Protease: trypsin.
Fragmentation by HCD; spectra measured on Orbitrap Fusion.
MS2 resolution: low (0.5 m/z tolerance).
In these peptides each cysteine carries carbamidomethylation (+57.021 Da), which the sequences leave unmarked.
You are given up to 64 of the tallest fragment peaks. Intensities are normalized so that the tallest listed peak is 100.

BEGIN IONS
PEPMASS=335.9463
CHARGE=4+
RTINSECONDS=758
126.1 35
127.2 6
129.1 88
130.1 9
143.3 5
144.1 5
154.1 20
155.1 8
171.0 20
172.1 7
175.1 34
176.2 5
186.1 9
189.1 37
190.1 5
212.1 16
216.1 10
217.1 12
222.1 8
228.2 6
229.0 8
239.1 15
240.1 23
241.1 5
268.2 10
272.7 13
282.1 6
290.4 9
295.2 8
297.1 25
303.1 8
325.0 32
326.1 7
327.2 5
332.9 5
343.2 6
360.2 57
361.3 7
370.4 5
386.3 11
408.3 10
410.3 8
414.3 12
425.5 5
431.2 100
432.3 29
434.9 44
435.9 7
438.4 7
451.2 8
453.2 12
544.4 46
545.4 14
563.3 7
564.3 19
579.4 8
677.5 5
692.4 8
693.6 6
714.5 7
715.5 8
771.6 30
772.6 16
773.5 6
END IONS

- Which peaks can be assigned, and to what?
  y4 (431.2); y3 (360.2); y5 (544.4); y9 2+ (434.9); a2 (189.1); y1 (175.1); y8 (771.6); y4 13C (432.3); y8 13C (772.6); y7 3+ (239.1); y5 13C (545.4); y5 2+ (272.7); b2 (217.1); y4-NH3 (414.3); y8 2+ (386.3); y4 2+ (216.1); y9 3+ (290.4); y2 (303.1); y3 13C (361.3); y7 (714.5)

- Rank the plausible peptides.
  SEQKPGGLLAGKR
Confidence: very high